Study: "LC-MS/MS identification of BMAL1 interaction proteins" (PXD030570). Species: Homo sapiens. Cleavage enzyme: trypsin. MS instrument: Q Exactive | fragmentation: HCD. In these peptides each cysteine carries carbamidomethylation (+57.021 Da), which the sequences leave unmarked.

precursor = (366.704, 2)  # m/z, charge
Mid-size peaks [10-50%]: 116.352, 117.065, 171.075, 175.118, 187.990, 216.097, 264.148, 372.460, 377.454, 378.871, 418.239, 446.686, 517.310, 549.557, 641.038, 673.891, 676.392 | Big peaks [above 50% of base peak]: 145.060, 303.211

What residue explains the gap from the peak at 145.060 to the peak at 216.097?
The step is 71.037; alanine (A) has residue mass 71.037 and matches it.

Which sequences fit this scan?
SGAVDKR
Est. probability: 99%
Not ruled out: none

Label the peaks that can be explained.
175.118: y1
303.211: y2
418.239: y3
517.310: y4
145.060: b2
216.097: b3
117.065: a2

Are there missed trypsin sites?
1: after K6.

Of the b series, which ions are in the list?
b2 and b3.

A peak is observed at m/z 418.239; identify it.
The peak at m/z 418.239 is assigned to y3, which represents the last 3 residues (DKR), charge 1+.